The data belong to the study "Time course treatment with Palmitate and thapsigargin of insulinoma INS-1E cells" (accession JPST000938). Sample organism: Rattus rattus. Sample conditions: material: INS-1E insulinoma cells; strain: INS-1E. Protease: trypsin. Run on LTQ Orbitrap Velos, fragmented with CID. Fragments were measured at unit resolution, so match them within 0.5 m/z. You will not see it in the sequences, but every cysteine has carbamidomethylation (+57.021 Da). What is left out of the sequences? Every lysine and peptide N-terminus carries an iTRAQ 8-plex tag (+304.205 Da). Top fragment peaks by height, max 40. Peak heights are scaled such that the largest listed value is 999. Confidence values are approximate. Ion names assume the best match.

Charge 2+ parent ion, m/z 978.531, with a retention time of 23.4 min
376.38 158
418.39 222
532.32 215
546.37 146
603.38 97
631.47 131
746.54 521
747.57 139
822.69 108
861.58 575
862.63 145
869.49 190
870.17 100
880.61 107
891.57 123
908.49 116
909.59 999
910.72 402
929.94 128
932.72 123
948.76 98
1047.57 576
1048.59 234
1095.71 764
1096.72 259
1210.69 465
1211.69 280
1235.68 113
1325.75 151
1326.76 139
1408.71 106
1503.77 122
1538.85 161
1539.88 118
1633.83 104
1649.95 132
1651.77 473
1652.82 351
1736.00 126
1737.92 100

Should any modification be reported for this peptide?
No.

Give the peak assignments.
909.59 y5 | 1095.71 y7 | 1047.57 b7 | 861.58 b5 | 746.54 b4 | 1210.69 y8 | 910.72 y5 iso1 | 1211.69 y8 iso1 | 1096.72 y7 iso1 | 1048.59 b7 iso1 | 418.39 b1 | 532.32 b2 | 1538.85 y11 | 1325.75 y9 | 862.63 b5 iso1 | 1326.76 y9 iso1 | 747.57 b4 iso1 | 1649.95 b10-H2O | 631.47 b3 | 891.57 y5-H2O or b11++ | 1539.88 y11 iso1 | 1235.68 b9 | 822.69 y4 | 603.38 a3

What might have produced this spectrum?
LNVDDADSTKNR - 99%

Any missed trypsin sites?
1 (after K10).

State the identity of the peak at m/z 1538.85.
The ion at m/z 1538.85 is y11, corresponding to the last 11 residues (NVDDADSTKNR), charge 1+.

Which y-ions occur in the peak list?
y4, y5, y7, y8, y9 and y11.

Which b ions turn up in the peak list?
b1, b2, b3, b4, b5, b7 and b9.